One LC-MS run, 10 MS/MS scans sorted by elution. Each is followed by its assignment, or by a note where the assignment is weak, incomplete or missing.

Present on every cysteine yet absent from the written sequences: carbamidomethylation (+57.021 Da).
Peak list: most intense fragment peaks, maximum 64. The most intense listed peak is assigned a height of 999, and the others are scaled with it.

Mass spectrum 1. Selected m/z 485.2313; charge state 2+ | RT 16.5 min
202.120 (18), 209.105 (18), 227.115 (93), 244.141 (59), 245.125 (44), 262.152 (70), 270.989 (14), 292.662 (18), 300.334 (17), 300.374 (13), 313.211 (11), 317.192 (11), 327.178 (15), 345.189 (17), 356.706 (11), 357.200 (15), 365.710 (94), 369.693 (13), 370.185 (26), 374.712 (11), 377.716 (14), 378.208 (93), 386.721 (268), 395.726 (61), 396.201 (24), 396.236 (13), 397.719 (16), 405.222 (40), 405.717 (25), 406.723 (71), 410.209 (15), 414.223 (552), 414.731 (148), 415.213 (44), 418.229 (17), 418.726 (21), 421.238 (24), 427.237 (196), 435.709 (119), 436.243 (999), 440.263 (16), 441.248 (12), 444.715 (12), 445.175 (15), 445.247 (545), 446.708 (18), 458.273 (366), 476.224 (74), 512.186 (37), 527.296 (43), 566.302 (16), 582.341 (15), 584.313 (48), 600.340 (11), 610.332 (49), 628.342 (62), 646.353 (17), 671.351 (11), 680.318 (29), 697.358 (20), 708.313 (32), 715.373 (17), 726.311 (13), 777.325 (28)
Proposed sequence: SRTS[Phospho]PVSR
Assignment confidence: 0.99
Mods: phosphorylation on S4; Chemical formula: C35H65N14O16P; Monoisotopic mass: 968.4441 Da; Intensity explained: 43%
Matched peaks: 227.115 -> b2-NH3, 244.141 -> b2, 245.125 -> y2-NH3, 262.152 -> y2, 317.192 -> a3, 327.178 -> b3-H2O, 345.189 -> b3, 436.243 -> precursor-H3PO4²⁺, 440.263 -> y4-H2O, 441.248 -> y4-NH3, 458.273 -> y4, 476.224 -> precursor-H2O²⁺, 512.186 -> b4, 527.296 -> y5-H3PO4, 610.332 -> b6-H3PO4, 628.342 -> y6-H3PO4, 680.318 -> a6, 697.358 -> b7-H3PO4, 708.313 -> b6, 777.325 -> b7-H2O

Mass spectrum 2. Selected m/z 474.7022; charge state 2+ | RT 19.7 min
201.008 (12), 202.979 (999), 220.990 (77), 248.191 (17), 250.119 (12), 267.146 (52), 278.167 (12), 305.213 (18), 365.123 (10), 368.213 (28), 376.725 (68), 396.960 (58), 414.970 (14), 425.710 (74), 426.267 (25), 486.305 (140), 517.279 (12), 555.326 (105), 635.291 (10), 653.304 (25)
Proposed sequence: S[Phospho]KS[Phospho]PTLR
Assignment confidence: 0.90
Mods: phosphorylation on S1 and phosphorylation on S3; Chemical formula: C33H63N11O17P2; Monoisotopic mass: 947.3879 Da; Intensity explained: 21%; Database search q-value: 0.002
Matched peaks: 278.167 -> y5-H3PO4²⁺, 365.123 -> b3-H3PO4, 425.710 -> precursor-H3PO4²⁺, 486.305 -> y4, 555.326 -> y5-H3PO4, 635.291 -> y5-H2O, 653.304 -> y5

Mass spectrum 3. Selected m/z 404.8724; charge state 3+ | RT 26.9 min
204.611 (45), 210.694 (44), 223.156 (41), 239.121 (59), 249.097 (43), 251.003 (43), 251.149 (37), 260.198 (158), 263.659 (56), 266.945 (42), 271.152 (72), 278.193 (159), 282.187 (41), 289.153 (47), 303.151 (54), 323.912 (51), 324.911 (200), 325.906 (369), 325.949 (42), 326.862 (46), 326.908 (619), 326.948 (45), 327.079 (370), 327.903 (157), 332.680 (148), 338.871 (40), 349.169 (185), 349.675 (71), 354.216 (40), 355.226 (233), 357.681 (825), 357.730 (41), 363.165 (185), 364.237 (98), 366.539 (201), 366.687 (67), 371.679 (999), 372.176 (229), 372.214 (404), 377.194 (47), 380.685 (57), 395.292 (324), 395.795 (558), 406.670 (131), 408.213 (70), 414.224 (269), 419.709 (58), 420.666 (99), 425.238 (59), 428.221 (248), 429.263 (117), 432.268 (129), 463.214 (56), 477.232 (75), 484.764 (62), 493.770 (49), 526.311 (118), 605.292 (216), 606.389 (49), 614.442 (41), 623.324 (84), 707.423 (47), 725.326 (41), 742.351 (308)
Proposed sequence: RNHS[Phospho]QHILK
Assignment confidence: 0.99
Mods: phosphorylation on S4; Chemical formula: C48H82N19O16P; Monoisotopic mass: 1211.5925 Da; Intensity explained: 31%; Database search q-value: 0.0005
Matched peaks: 204.611 -> b3²⁺, 239.121 -> b4-H3PO4²⁺, 260.198 -> y2, 271.152 -> b2, 303.151 -> b5-H3PO4²⁺, 354.216 -> y6-H3PO4²⁺, 364.237 -> internal HIL, 371.679 -> b6-H3PO4²⁺, 372.214 -> precursor-H3PO4³⁺, 408.213 -> b3, 420.666 -> b6²⁺, 428.221 -> b7-H3PO4²⁺, 463.214 -> y7-NH3²⁺, 477.232 -> b4-H3PO4, 484.764 -> b8-H3PO4²⁺, 605.292 -> b5-H3PO4, 707.423 -> y6-H3PO4, 742.351 -> b6-H3PO4

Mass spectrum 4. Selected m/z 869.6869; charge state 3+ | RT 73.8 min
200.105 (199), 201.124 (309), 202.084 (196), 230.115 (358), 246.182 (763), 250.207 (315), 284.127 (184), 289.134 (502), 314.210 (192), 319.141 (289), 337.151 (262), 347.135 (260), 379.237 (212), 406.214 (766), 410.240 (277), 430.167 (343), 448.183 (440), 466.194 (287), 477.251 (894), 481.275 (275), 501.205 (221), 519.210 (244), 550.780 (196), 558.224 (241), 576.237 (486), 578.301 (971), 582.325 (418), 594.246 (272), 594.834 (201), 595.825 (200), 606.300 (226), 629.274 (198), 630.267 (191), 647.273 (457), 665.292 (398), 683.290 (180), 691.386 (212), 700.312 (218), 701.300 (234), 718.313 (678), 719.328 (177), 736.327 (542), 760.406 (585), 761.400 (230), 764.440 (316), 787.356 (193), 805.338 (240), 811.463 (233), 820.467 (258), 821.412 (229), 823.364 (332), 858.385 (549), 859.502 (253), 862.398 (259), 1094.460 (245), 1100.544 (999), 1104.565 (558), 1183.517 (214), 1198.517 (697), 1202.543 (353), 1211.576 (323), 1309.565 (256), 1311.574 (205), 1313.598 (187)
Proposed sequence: GGSYTQAASSDSAQGS[Phospho]DVS[Phospho]LTACKV
Assignment confidence: 0.98
Mods: phosphorylation on S16 and phosphorylation on S19; Chemical formula: C98H161N29O48P2S; Monoisotopic mass: 2606.0245 Da; Intensity explained: 51%; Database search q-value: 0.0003
Matched peaks: 200.105 -> internal QA, 202.084 -> b3, 230.115 -> internal TQ, 246.182 -> y2, 289.134 -> internal CK, 347.135 -> b4-H2O, 406.214 -> y3, 448.183 -> b5-H2O, 466.194 -> b5, 477.251 -> y4, 576.237 -> b6-H2O, 578.301 -> y5, 594.246 -> b6, 647.273 -> b7-H2O, 665.292 -> b7, 691.386 -> y6, 718.313 -> b8-H2O, 736.327 -> b8, 760.406 -> y7-H3PO4, 805.338 -> b9-H2O, 823.364 -> b9, 858.385 -> y7, 1094.460 -> b12-H2O, 1198.517 -> y11-H3PO4

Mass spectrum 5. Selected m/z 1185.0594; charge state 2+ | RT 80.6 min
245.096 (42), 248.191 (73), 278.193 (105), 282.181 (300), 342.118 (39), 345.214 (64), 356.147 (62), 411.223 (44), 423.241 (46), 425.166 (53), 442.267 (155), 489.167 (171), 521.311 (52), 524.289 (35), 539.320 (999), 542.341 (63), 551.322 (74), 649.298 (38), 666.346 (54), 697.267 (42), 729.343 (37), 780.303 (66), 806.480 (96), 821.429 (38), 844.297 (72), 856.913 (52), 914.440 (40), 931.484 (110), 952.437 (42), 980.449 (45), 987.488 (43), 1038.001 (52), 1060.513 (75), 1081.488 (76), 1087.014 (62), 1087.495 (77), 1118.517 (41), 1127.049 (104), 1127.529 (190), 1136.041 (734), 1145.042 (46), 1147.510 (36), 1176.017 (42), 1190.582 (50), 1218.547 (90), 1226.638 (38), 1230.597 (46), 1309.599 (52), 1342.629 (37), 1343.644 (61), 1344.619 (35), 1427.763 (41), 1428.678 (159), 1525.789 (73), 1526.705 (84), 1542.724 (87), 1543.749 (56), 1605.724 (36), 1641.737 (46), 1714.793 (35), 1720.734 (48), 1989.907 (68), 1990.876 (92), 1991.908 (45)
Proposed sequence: M[Oxidation]PDEPEEPVVAVSS[Phospho]PAVPPPTK
Assignment confidence: 0.75
Not ruled out: M[Oxidation]PDEPEEPVVAVS[Phospho]SPAVPPPTK [0.15]
Too few site-determining ions to place the modification firmly.
Matched peaks, assuming the first: 245.096 -> b2, 345.214 -> y3, 356.147 -> internal EPE, 425.166 -> b4-CH4SO, 442.267 -> y4, 489.167 -> b4, 521.311 -> y5-H2O, 539.320 -> y5, 697.267 -> internal PDEPEE, 780.303 -> b7-CH4SO, 806.480 -> y8, 1060.513 -> y10, 1309.599 -> b12

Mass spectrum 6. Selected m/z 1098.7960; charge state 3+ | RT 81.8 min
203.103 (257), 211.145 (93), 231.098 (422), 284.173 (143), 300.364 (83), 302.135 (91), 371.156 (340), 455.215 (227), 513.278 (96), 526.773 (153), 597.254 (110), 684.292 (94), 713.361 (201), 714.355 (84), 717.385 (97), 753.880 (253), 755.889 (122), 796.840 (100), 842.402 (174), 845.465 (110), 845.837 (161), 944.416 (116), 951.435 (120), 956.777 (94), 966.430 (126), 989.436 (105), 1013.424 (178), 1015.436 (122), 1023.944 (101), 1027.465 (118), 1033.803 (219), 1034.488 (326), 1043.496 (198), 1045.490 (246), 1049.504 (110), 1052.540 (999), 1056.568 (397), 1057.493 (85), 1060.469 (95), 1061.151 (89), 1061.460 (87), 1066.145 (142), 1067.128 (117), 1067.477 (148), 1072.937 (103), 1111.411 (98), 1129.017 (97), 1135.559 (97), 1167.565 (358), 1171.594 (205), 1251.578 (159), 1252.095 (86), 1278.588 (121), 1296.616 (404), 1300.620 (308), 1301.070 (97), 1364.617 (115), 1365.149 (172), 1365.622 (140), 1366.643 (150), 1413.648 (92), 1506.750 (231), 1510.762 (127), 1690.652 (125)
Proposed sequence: TEAS[Phospho]PESM[Oxidation]LS[Phospho]PSHGSNPIEDPLEAETQHK
Assignment confidence: 0.85
Not ruled out: TEAS[Phospho]PESM[Oxidation]LSPS[Phospho]HGSNPIEDPLEAETQHK [0.05]
Too few site-determining ions to place the modification firmly.
Mods: phosphorylation on S4, oxidation on M8 and phosphorylation on S10; Chemical formula: C130H206N36O58P2S; Monoisotopic mass: 3293.3473 Da; Intensity explained: 56%
Matched peaks, assuming the first: 203.103 -> a2, 211.145 -> internal PI, 231.098 -> b2, 284.173 -> y2, 302.135 -> b3, 371.156 -> b4-H3PO4, 455.215 -> internal PIED, 513.278 -> y4, 526.773 -> y9²⁺, 597.254 -> b6-H3PO4, 684.292 -> b7-H3PO4, 713.361 -> y6, 753.880 -> y13²⁺, 842.402 -> y7, 944.416 -> b9-H3PO4, 1034.488 -> y19-H2O²⁺, 1043.496 -> y19²⁺, 1052.540 -> y9, 1066.145 -> precursor-H3PO4³⁺, 1072.937 -> b20-H3PO4²⁺, 1111.411 -> b10-H3PO4, 1167.565 -> y10, 1251.578 -> y23-H3PO4²⁺, 1278.588 -> y11-H2O, 1296.616 -> y11, 1364.617 -> y25-H3PO4²⁺, 1506.750 -> y13, 1690.652 -> b16-H3PO4

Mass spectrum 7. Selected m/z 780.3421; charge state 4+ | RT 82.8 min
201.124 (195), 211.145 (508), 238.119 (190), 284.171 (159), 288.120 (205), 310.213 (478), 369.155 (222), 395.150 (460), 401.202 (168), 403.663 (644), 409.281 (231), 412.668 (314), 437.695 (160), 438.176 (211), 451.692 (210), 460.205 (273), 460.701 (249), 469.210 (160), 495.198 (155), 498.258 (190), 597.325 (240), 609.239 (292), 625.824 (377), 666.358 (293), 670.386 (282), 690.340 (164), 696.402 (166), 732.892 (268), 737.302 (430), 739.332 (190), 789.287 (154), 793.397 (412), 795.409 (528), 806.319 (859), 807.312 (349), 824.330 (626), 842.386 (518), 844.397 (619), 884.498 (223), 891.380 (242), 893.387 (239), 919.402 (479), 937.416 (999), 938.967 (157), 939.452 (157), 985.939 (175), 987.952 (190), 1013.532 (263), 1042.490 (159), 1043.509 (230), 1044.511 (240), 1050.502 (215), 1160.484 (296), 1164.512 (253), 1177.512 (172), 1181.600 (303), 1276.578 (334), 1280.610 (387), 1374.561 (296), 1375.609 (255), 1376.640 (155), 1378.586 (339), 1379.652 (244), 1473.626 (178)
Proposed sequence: GHNEGNQSLISAEPIVVS[Phospho]S[Phospho]DEEGPVEHK
Assignment confidence: 0.90
Mods: phosphorylation on S18 and phosphorylation on S19; Chemical formula: C124H198N36O54P2; Monoisotopic mass: 3117.3329 Da; Intensity explained: 56%
Matched peaks: 201.124 -> internal SL, 211.145 -> internal PI, 284.171 -> y2, 288.120 -> internal SAE, 310.213 -> internal PIV, 369.155 -> b7²⁺, 401.202 -> internal ISAE, 403.663 -> b8-H2O²⁺, 409.281 -> internal PIVV, 412.668 -> b8²⁺, 438.176 -> b4, 460.205 -> b9-H2O²⁺, 460.701 -> b9-NH3²⁺, 469.210 -> b9²⁺, 495.198 -> b5, 609.239 -> b6, 666.358 -> y6, 737.302 -> b7, 795.409 -> y7, 806.319 -> b8-H2O, 807.312 -> b8-NH3, 824.330 -> b8, 842.386 -> y15-H3PO4²⁺, 891.380 -> y15²⁺, 919.402 -> b9-H2O, 937.416 -> b9, 985.939 -> y18-H3PO4²⁺, 1042.490 -> y19-H3PO4²⁺, 1050.502 -> b10, 1374.561 -> y12-H3PO4, 1473.626 -> y13-H3PO4

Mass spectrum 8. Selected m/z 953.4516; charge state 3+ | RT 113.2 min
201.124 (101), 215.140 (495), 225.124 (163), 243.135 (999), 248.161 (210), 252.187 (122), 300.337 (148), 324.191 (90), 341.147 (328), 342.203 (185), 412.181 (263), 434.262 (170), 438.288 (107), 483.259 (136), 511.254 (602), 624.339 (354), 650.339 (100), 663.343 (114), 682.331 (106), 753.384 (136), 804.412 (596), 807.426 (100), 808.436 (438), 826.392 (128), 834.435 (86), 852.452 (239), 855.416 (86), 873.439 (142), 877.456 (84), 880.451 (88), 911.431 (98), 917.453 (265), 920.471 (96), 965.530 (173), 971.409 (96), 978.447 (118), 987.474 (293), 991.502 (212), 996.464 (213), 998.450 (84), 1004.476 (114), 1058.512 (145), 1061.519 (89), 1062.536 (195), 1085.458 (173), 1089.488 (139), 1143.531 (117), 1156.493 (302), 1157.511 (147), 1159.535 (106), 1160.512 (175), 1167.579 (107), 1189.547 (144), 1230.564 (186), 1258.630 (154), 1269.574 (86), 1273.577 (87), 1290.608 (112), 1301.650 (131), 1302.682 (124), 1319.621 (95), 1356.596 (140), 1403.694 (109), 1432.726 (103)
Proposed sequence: ELVPDQAVISDSTFSLANS[Phospho]PGSESVTK
Assignment confidence: 0.99
Mods: phosphorylation on S19; Chemical formula: C119H193N30O49P; Monoisotopic mass: 2857.3270 Da; Intensity explained: 58%; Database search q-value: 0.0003
Matched peaks: 201.124 -> internal IS, 215.140 -> a2, 225.124 -> b2-H2O, 243.135 -> b2, 248.161 -> y2, 324.191 -> b3-H2O, 341.147 -> internal PDQ, 342.203 -> b3, 412.181 -> internal PDQA, 434.262 -> y4, 511.254 -> internal PDQAV, 624.339 -> internal PDQAVI, 650.339 -> y6, 753.384 -> b7, 804.412 -> y8, 834.435 -> b8-H2O, 852.452 -> b8, 873.439 -> y9-H3PO4, 965.530 -> b9, 971.409 -> y9, 987.474 -> y10-H3PO4, 1058.512 -> y11-H3PO4, 1085.458 -> y10, 1156.493 -> y11, 1167.579 -> b11, 1258.630 -> y13-H3PO4, 1269.574 -> y12, 1356.596 -> y13

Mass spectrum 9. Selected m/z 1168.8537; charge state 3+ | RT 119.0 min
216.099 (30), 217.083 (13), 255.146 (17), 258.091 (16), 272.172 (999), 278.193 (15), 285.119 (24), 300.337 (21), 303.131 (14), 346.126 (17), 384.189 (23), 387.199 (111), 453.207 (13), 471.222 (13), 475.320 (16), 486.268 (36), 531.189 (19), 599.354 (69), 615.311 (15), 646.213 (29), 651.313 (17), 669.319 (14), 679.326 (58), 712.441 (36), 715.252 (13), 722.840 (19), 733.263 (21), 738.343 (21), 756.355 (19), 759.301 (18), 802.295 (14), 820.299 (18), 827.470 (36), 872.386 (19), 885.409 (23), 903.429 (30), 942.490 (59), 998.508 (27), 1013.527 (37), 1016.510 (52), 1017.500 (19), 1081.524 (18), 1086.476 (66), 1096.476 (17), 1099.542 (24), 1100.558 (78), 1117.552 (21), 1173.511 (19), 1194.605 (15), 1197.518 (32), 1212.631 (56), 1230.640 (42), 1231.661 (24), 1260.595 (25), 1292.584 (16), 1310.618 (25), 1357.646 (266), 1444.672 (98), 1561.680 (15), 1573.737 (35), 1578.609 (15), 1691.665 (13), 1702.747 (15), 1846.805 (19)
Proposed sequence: SQSVS[Phospho]PTSFLTISNEGSEESPCSADDLLVDPR
Assignment confidence: 0.75
Not ruled out: SQSVSPTS[Phospho]FLTISNEGSEESPCSADDLLVDPR [0.15]; SQSVSPT[Phospho]SFLTISNEGSEESPCSADDLLVDPR [0.05]
Too few site-determining ions to place the modification firmly.
Matched peaks, assuming the first: 216.099 -> b2, 217.083 -> internal SE, 255.146 -> y2-NH3, 258.091 -> internal PC, 272.172 -> y2, 285.119 -> b3-H2O, 303.131 -> b3, 346.126 -> internal SEE, 384.189 -> b4-H2O, 387.199 -> y3, 471.222 -> b5-H3PO4, 486.268 -> y4, 531.189 -> internal PCSAD, 599.354 -> y5, 646.213 -> internal PCSADD, 669.319 -> b7-H3PO4, 679.326 -> y12²⁺, 712.441 -> y6, 722.840 -> y13²⁺, 756.355 -> b8-H3PO4, 827.470 -> y7, 903.429 -> b9-H3PO4, 942.490 -> y8, 1013.527 -> y9, 1016.510 -> b10-H3PO4, 1096.476 -> b10-H2O, 1100.558 -> y10, 1117.552 -> b11-H3PO4, 1197.518 -> b11-H2O, 1230.640 -> b12-H3PO4, 1260.595 -> y11, 1310.618 -> b12-H2O, 1357.646 -> y12, 1444.672 -> y13, 1573.737 -> y14, 1702.747 -> y15, 1846.805 -> y17

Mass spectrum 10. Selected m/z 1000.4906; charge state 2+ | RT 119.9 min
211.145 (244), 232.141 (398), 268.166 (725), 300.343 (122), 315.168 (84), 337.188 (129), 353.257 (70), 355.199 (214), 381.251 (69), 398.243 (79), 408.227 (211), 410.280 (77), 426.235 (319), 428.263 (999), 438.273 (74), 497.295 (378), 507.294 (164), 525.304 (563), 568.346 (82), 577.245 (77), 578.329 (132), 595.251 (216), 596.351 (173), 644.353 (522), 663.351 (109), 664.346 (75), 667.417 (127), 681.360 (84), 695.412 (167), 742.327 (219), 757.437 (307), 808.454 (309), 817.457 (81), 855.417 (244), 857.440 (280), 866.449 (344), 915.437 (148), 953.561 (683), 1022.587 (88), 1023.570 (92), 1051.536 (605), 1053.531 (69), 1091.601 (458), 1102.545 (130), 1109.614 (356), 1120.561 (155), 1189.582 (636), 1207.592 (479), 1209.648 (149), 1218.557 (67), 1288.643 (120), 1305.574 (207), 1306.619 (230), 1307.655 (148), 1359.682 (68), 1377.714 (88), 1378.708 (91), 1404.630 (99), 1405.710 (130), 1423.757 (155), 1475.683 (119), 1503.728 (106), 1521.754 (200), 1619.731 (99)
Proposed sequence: GLPLGSAVSS[Phospho]PVLFS[Phospho]PVGR
Assignment confidence: 0.98
Mods: phosphorylation on S10 and phosphorylation on S15; Chemical formula: C84H140N22O30P2; Monoisotopic mass: 1998.9581 Da; Intensity explained: 64%
Matched peaks: 211.145 -> internal LP, 232.141 -> y2, 268.166 -> b3, 315.168 -> internal GSAV, 353.257 -> a4, 355.199 -> internal PLGS, 381.251 -> b4, 410.280 -> a5, 426.235 -> internal PLGSA, 428.263 -> y4, 438.273 -> b5, 507.294 -> b6-H2O, 525.304 -> b6, 577.245 -> y5-H2O, 578.329 -> b7-H2O, 644.353 -> y6-H3PO4, 667.417 -> a8, 695.412 -> b8, 742.327 -> y6, 757.437 -> y7-H3PO4, 855.417 -> y7, 866.449 -> y17-H3PO4²⁺, 915.437 -> y17²⁺, 953.561 -> y9-H3PO4, 1051.536 -> y9, 1120.561 -> y10-H3PO4, 1207.592 -> y11-H3PO4, 1305.574 -> y11, 1377.714 -> y13-H3PO4, 1378.708 -> y13-H3PO4+i, 1404.630 -> y12, 1405.710 -> b14, 1475.683 -> y13, 1521.754 -> y15-H3PO4, 1619.731 -> y15

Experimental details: The sample under study is from Homo sapiens. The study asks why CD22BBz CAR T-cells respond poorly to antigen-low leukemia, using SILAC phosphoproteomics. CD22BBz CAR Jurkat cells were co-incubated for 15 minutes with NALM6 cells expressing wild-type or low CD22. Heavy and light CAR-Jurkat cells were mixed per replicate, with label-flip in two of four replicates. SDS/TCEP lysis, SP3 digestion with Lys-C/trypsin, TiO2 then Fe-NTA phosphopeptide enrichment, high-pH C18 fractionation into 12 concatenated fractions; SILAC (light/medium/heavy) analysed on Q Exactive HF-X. Experimental condition: strain: Jurkat (CD22BBz CAR clone) co-incubated with NALM6; material: cells; time: 15 min co-incubation; extract: phosphopeptides (TiO2 and Fe-NTA enrichment); fraction: high pH fraction 11. Proteolytic enzyme: trypsin. These are HCD spectra acquired on Q Exactive HF-X.